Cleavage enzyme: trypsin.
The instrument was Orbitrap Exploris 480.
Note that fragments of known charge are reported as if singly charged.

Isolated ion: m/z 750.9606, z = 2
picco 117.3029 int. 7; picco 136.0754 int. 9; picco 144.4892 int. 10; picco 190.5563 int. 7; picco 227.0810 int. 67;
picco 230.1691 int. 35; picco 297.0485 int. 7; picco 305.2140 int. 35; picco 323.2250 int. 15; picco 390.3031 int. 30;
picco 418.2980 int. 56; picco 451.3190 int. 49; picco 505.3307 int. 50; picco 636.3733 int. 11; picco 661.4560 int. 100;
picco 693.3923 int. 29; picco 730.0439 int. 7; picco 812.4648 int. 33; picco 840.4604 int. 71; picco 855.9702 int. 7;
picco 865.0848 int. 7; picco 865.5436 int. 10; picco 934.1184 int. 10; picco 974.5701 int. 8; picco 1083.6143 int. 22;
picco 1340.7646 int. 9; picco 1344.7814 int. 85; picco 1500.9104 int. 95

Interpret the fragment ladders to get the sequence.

The precursor ion at m/z 750.9606 carries charge 2+, so its neutral mass is 1499.907 Da.

y ions in order from the C-terminus, measured from water plus a proton (19.018):
y1 451.3190: +432.3012 = K(+304.21)
y3 661.4560: +210.1370 = tentatively L/I + P, order unknown
y5 865.5436: +204.0876 = tentatively F + G, order unknown
y7 1083.6143: +218.0707 = tentatively A + M(+15.99), or M + S, order unknown
The gap from the last y ion to the whole peptide (MH+) is 417.30, which corresponds to L/I with the terminal +304.21

b ions in order from the N-terminus, measured from a proton (1.007):
b1 418.2980: +417.2907 = L/I with the terminal +304.21
b2 505.3307: +87.0327 = S
b3 636.3733: +131.0426 = M
b4 693.3923: +57.0190 = G
b5 840.4604: +147.0681 = F
From the last b ion to the whole peptide (MH+, less water): 642.44 = residues left unassigned

Sequence with mass gaps: [TMTpro]-LSMGF(210.1370 Da)K[TMTpro]. Each L may be isoleucine.

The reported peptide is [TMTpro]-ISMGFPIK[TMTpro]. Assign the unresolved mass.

Gap 210.1370 -> PI (210.137)
The peptide's calculated mass is 1499.903 Da.

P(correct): 99%
Assigned peaks:
- 661.4560: y3
- 1500.9104: precursor
- 840.4604: b5
- 418.2980: b1
- 505.3307: b2
- 451.3190: y1
- 305.2140: intact tag
- 812.4648: a5
- 390.3031: a1
- 693.3923: b4
- 1083.6143: y7
- 636.3733: b3
- 865.5436: y5